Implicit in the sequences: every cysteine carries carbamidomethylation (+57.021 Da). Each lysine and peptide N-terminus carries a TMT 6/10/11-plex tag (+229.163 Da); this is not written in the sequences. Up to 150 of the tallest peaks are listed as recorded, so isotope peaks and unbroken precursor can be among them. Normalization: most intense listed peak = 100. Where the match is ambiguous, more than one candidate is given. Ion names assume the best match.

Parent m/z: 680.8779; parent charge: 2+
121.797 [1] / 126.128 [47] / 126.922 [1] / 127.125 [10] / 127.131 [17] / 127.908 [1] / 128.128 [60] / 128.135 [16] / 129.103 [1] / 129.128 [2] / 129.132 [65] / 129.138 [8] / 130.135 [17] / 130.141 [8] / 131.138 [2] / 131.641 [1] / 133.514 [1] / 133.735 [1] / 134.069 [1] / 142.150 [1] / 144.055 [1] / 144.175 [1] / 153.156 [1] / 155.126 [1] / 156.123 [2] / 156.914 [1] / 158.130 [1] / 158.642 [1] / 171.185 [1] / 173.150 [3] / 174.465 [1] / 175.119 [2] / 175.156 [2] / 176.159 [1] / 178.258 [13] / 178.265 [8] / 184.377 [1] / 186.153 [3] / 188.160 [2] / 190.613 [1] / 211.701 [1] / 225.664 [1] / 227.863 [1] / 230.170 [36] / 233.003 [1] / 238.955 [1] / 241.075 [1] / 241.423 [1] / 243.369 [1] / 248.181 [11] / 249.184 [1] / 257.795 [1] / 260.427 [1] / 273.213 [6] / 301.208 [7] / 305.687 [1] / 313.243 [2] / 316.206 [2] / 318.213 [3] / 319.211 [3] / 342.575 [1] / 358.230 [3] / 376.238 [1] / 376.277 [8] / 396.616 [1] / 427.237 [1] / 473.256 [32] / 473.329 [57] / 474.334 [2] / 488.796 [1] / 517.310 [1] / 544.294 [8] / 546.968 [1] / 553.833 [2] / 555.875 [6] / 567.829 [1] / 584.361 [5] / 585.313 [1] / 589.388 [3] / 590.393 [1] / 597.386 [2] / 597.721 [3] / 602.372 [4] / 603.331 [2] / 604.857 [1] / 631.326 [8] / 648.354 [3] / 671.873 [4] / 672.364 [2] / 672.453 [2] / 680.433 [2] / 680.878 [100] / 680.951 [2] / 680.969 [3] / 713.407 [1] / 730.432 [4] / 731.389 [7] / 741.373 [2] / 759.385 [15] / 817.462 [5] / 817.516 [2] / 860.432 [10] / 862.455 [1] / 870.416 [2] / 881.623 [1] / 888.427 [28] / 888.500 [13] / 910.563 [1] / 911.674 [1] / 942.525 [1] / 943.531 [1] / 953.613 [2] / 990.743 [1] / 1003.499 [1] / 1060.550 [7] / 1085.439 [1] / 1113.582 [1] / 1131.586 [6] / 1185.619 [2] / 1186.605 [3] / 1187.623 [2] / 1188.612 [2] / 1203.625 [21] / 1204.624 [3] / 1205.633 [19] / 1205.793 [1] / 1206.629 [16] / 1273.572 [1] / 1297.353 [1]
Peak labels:
ion	m/z
reporter	126.13
reporter	127.13
reporter	127.13
reporter	128.13
reporter	128.14
reporter	129.13
reporter	129.13
reporter	129.14
reporter	130.14
reporter	130.14
reporter	131.14
tag ion	230.17
a1	273.21
b1	301.21
b2	358.23
y1	376.28
b3	473.26
y2	473.33
y2 M+1	474.33
b4	544.29
y3-H2O	584.36
y3	602.37
a5	603.33
b5	631.33
p-H2O++	671.87
p-NH3++	672.36
p++	680.88
y4-NH3	713.41
y4	730.43
a6	731.39
b6-H2O	741.37
b6	759.39
y5	817.46
a7	860.43
b7-H2O	870.42
b7	888.43
y6	888.50
y8	1060.55
Ranked matches:
1. AGDASQEPK (99%)
Molecular formula: C52[13C]8H99N13[15N]2O20 | Theoretical neutral mass: 1359.7400 Da | Share of listed intensity explained: 74% | Cleavages seen: 8 of 8 | Neutral mass: 1359.741 Da | Termini: one end was not made by the enzyme | Residues whose order the peaks leave open: none

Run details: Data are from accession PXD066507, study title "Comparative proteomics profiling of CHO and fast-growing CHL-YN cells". The analysed material came from Cricetulus griseus. Sample conditions: tmt channels: CHO-K1-IgG cells, CHL-YN-IgG cells, lung tissue (triplicates); fraction: 24. Proteins were proteolysed with trypsin. The spectra come from Orbitrap Fusion Lumos, and fragmentation was by HCD.